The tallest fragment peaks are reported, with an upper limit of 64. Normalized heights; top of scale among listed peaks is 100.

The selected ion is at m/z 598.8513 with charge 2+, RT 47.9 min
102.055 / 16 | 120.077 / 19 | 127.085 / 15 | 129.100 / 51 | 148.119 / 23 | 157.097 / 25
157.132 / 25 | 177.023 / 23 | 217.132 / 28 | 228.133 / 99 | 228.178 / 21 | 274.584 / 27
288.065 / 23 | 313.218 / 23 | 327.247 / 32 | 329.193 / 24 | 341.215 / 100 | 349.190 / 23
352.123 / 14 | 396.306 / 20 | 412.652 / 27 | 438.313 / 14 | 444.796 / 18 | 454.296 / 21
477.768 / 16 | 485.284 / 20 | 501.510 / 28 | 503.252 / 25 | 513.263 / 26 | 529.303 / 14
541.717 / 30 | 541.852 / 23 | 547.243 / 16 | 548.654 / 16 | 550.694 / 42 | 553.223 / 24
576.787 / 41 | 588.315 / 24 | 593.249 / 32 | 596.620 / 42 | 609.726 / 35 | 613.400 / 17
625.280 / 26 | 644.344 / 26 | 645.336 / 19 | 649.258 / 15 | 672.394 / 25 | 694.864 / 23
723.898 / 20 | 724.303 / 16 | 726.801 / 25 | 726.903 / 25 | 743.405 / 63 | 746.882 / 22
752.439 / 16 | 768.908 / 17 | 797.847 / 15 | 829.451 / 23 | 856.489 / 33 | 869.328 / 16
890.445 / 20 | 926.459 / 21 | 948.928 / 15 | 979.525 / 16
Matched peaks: a1 at 129.100; b1 at 157.097; b2 at 228.133; a3 at 313.218; y3 at 329.193; b3 at 341.215; b4 at 454.296; y9++ at 485.284; y5 at 529.303; y6 at 644.344; y7 at 743.405; y8 at 856.489
Interpretation: (carb)-LALLVDTVGPR, 0.85
Formula: C53H93N15O16; Theoretical neutral mass: 1195.6925 Da; Error: -3.7 ppm; Bond coverage: 7 of 10; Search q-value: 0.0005; Residues whose order the peaks leave open: T7-V8, G9-R11

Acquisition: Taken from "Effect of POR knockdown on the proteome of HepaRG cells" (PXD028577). In terms of species, the sample is from Homo sapiens. The digest was prepared with trypsin. For these measurements the instrument was 6550 iFunnel Q-TOF LC/MS.